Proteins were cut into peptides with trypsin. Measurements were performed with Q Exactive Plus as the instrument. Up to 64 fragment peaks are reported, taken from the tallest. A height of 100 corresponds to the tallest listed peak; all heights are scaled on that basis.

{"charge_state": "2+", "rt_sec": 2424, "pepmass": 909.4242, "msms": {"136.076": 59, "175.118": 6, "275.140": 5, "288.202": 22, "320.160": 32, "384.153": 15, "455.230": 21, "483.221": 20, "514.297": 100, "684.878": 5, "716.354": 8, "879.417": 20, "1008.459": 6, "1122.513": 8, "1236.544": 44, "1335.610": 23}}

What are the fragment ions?
ion	m/z
imm Y	136.076
y1	175.118
y2	288.202
b3	320.160
internal GYY	384.153
a4	455.230
b4	483.221
y4	514.297
y6	716.354
y7	879.417
y8	1008.459
y10	1236.544
y11	1335.610

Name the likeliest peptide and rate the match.
VGYYVNNEYSDPELR
Posterior probability: 99%
Competing matches: none

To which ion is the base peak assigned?
Ion: y4. m/z: 514.297. Corresponds to the last 4 residues (PELR), charge 1+.

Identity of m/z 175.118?
Ion y1 is the peak at m/z 175.118: the last residue (R), charge 1+.